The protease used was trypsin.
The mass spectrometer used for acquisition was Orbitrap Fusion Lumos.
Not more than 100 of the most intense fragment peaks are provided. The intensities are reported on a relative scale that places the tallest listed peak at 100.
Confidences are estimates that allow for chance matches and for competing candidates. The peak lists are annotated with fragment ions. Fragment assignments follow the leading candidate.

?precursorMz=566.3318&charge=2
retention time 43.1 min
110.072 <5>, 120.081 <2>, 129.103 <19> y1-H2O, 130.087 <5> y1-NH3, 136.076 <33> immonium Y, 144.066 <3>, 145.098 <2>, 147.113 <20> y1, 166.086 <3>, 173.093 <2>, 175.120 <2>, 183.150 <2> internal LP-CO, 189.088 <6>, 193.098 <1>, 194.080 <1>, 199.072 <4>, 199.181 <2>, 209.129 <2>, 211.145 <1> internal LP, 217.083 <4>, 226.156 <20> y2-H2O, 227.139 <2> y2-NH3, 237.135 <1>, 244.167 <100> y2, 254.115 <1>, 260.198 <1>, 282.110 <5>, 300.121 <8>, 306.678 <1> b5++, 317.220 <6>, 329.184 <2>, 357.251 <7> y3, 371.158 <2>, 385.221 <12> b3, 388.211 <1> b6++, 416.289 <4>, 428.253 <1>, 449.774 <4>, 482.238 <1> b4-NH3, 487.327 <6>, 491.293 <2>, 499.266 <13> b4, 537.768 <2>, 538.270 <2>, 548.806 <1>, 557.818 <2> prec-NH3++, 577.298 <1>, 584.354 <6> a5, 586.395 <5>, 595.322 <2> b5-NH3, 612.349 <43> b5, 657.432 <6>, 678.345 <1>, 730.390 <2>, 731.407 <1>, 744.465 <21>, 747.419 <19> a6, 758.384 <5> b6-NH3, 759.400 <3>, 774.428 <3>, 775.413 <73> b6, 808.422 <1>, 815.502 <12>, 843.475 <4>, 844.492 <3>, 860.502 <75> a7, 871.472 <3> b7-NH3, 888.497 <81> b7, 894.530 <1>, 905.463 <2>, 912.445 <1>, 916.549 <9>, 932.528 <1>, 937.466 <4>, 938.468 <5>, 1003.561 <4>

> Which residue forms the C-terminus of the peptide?
K (lysine).

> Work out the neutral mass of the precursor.
1130.649 Da, which is the difference m/z − 1.00728 multiplied by 2.

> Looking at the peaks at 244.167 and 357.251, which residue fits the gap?
Gap of 113.084 observed, consistent with residue mass 113.084 for leucine or isoleucine (L/I).

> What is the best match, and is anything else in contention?
RIDNLYLPK (prob. 99%)